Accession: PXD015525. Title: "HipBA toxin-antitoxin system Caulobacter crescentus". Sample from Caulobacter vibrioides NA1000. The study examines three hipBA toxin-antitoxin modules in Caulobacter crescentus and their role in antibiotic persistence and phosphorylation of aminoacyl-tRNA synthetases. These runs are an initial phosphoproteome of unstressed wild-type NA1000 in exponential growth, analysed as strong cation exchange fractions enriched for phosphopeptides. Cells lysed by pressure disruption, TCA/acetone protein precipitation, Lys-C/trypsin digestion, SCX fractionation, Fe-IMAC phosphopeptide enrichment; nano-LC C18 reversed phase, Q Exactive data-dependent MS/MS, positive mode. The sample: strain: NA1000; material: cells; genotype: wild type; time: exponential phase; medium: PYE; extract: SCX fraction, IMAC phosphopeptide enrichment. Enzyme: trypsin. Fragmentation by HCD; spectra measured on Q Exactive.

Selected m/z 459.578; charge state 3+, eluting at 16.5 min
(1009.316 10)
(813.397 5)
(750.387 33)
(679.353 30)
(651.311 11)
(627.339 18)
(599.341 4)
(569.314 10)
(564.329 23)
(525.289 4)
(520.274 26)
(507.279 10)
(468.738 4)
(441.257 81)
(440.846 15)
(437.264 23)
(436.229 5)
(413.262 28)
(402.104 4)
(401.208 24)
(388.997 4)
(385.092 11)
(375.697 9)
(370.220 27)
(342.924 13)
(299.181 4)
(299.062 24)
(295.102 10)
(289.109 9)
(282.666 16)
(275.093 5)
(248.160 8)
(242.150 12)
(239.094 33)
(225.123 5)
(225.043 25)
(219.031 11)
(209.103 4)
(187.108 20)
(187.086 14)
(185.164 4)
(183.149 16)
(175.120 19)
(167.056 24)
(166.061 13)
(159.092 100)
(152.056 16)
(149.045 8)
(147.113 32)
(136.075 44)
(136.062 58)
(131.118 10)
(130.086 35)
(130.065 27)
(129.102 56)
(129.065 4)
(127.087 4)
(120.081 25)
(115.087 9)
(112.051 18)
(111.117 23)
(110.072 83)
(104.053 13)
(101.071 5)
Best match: RAAAAWADNRFK (very strong, 99%)
Intensity explained: 42% | Cleavages seen: 7 of 11 | Measured neutral mass: 1375.712 Da | Order taken from the database: R1-A3, N9-F11
Annotated peaks: y1 (147.11), y4 (564.33), y4^2 (282.67), y5 (679.35), y6 (750.39), y6^2 (375.70), y7^2 (468.74), b3 (299.18), b4 (370.22), b5 (441.26), b6 (627.34), b8 (813.40), y1-H2O (129.10), y1-NH3 (130.09), a5 (413.26), a6 (599.34), imm(F) (120.08), imm(W) (159.09)